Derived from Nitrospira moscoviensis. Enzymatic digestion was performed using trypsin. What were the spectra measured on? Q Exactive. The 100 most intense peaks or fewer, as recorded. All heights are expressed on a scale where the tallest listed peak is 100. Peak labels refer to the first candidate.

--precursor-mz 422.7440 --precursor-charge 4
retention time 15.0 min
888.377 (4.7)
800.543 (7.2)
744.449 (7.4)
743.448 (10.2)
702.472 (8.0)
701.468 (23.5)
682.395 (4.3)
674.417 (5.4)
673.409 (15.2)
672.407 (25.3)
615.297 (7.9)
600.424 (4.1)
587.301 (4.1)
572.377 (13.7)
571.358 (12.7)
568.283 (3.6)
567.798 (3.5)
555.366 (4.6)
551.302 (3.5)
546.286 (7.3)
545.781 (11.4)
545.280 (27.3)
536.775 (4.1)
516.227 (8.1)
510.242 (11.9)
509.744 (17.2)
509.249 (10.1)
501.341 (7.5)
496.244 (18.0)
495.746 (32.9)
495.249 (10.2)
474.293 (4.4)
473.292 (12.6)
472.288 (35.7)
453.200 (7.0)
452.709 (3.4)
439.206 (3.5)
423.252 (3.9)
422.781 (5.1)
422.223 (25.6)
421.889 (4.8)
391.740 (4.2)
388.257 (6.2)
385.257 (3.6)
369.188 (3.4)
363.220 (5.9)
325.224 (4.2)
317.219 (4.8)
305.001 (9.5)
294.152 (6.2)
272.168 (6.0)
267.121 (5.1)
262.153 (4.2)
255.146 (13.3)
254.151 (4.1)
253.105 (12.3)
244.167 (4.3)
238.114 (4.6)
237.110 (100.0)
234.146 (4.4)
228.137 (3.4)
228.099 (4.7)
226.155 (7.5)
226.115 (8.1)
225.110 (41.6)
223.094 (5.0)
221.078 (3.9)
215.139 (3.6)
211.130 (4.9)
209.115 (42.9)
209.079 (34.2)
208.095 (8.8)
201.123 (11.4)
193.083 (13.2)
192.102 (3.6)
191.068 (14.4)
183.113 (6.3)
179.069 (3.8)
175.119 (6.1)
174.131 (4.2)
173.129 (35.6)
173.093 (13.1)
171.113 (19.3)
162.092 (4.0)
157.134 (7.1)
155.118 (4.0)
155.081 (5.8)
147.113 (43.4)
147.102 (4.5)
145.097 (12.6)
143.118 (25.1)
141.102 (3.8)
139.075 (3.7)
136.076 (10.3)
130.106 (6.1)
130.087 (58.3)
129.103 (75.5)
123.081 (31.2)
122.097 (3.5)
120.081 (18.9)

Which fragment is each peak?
{"147.113": "y1", "173.129": "y3²⁺", "600.424": "y5", "701.468": "y6", "800.543": "y7", "516.227": "b4", "615.297": "b5", "129.103": "y1-H2O", "130.087": "y1-NH3", "192.102": "b3-H2O²⁺", "587.301": "a5", "130.106": "y1-H2O 13C", "702.472": "y6 13C"}

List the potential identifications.
  M[Oxidation]PRDVTATVTVRVVK (99%)

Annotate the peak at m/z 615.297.
That peak, m/z 615.297, is b5: the first 5 residues (MPRDV), charge 1+.

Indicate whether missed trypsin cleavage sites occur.
The count is 2, after R3 and R12.